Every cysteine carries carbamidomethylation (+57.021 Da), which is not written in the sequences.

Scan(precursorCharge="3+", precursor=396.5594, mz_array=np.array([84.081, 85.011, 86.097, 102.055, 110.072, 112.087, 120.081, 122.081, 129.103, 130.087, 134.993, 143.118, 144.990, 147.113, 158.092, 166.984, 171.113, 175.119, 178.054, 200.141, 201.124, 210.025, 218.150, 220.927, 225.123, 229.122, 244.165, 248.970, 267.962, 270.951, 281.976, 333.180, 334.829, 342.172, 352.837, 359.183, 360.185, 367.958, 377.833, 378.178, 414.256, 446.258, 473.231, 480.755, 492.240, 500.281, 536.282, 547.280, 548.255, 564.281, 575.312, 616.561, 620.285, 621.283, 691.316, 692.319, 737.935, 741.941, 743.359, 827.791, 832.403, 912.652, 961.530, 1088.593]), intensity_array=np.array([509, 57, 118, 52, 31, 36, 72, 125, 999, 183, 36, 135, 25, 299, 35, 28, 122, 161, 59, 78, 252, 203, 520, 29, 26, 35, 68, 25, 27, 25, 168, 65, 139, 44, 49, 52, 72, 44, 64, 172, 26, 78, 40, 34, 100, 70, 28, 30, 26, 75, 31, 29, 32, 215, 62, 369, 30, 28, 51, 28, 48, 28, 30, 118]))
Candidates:
1) VKKQEELDAK | high
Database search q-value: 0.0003; From protein: Acetolactate synthase catalytic subunit, mitochondrial (ILV2, P07342); Measured neutral mass: 1186.656 Da; Stretches of unproven order: Q4-E5
Ion assignments: immonium K-NH3 (84.081), immonium L/I (86.097), immonium E (102.055), y1-H2O+ (129.103), y1-NH3+ (130.087), y1+ (147.113), y2-H2O+ (200.141), y2-NH3+ (201.124), y2+ (218.150), y3+ (333.180), y4+ (446.258), y8++ (480.755), y9-NH3++ (536.282), y5+ (575.312), y7+ (832.403), y9+ (1088.593)

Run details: The study's record names Chlamydomonas reinhardtii and Saccharomyces cerevisiae. Experimental condition: material: cell lysate; medium: full medium with 2% glucose; extract: GFP-Trap co-immunoprecipitation, on-bead tryptic digest. Protease used: trypsin. Instrument for these spectra: Q Exactive HF. These are deconvoluted peaks, so an ion of higher charge, the precursor included, can appear at its 1+ m/z.